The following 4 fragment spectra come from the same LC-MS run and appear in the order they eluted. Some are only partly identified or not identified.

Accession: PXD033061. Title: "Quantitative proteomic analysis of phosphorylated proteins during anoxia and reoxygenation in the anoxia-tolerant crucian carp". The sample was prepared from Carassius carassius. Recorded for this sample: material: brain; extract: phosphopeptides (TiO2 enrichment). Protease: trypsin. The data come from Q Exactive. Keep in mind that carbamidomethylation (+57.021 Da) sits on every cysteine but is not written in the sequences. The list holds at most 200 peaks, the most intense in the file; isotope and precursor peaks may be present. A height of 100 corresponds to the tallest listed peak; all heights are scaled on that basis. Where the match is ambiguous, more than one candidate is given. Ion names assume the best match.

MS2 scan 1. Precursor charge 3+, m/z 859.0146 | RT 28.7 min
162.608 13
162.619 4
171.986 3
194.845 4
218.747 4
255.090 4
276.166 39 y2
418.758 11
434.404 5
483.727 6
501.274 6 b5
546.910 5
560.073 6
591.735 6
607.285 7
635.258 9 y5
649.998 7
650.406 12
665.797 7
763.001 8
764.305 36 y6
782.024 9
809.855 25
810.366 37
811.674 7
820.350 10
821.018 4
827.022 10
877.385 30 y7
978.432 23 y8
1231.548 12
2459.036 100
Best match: KTDGVKES(ph)SES(ph)TSTTIEDEDTR 5%; KTDGVKESS(ph)ES(ph)TSTTIEDEDTR 5%; KTDGVKESS(ph)ESTS(ph)TTIEDEDTR 5%; KTDGVKESSES(ph)TS(ph)TTIEDEDTR 5%

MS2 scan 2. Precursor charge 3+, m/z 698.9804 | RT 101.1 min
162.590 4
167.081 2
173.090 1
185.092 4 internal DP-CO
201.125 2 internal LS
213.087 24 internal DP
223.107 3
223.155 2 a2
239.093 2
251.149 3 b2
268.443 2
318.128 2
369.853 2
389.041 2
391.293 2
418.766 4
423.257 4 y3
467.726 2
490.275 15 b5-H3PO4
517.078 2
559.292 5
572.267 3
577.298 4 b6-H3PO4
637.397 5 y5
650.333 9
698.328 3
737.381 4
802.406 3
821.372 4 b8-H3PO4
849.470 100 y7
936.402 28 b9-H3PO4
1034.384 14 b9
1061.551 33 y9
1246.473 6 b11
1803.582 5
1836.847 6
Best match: HLGS(ph)LSEDDPDPDTLYLK 65%; HLGSLS(ph)EDDPDPDTLYLK 25%
Protein: Band 4.1-like protein 1 isoform X1 (LOC113098306, A0A6P6PF78); Residues: 989-1006

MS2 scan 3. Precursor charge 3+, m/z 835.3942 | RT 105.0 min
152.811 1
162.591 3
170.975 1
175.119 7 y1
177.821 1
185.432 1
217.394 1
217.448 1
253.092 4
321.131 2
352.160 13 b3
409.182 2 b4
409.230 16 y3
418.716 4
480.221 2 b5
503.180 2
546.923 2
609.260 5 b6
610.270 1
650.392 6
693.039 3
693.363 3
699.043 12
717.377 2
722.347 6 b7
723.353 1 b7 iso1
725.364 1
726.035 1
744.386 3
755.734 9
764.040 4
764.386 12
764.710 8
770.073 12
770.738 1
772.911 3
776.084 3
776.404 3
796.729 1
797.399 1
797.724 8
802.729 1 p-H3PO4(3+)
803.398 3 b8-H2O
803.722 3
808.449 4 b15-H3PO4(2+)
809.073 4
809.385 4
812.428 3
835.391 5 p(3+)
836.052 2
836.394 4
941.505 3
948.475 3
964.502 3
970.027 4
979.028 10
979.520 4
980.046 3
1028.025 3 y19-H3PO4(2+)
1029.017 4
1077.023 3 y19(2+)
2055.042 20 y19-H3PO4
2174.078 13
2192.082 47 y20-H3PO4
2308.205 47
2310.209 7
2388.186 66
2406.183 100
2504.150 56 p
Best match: VDHGAEIVIETLRLS(ph)GGTS(ph)PHR 65%; VDHGAEIVIET(ph)LRLSGGTS(ph)PHR 10%; VDHGAEIVIETLRLSGGT(ph)S(ph)PHR 5%; VDHGAEIVIETLRLS(ph)GGT(ph)SPHR 5%
Protein: Microtubule-associated protein (LOC113108378, A0A6P6Q501); Residues: 1659-1680

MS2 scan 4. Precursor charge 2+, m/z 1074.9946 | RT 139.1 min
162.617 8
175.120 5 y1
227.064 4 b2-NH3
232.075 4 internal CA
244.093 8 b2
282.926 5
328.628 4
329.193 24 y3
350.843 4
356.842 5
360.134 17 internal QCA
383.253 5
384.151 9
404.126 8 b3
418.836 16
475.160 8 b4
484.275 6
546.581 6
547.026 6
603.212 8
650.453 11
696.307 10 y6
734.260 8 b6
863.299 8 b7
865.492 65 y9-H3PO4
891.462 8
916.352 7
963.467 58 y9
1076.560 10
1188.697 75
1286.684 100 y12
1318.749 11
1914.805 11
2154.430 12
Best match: DQCAQMEPLLPAVVTS(ph)PGR 90%; DQCAQMEPLLPAVVT(ph)SPGR 10%
Chemical formula: C87H146N25O32PS2; Calculated mass: 2147.9745 Da; Intensity explained: 59%; Protein: Anion exchange protein (LOC113052925, A0A6P6KLQ0); Residues: 5-23